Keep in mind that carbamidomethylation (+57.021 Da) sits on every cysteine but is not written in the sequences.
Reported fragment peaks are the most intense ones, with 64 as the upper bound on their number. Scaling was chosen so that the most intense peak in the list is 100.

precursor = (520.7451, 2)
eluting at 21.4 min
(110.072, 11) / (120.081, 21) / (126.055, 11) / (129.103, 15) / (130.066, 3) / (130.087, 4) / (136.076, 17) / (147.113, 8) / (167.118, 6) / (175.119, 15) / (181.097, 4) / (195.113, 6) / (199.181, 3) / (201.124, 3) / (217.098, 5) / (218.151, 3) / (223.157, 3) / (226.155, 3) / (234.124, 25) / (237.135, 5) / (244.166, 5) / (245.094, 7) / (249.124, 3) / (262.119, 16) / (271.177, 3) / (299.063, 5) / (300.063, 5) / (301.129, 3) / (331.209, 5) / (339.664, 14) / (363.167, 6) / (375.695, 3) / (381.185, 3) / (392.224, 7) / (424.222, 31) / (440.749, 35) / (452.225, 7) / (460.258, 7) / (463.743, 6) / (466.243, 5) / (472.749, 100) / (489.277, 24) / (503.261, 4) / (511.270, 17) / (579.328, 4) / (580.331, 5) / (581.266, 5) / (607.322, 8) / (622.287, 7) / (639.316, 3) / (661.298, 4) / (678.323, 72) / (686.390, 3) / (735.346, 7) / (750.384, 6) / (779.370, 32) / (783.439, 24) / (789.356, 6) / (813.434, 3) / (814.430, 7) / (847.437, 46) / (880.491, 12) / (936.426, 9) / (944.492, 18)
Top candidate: NFTPENYR (firm)
PTMs: none; Molecular formula: C46H65N13O15; Mass error: +3.2 ppm; Explained intensity: 32%; Cleavages seen: 5 of 7; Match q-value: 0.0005; Precursor neutral mass: 1039.476 Da; Order not fixed by the main ion series: N1-F2, N6-Y7
Labelled peaks:
175.119 y1 +R
452.225 y3 +NY
581.266 y4 +E
678.323 y5 +P
339.664 y5++
779.370 y6 +T
262.119 b2 +NF
363.167 b3 +T
661.298 y5-NH3
381.185 y6-H2O++
245.094 b2-NH3
234.124 a2
120.081 imm F
136.076 imm Y

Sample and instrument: Digestion protease: trypsin. Instrument: Orbitrap Fusion Lumos, HCD.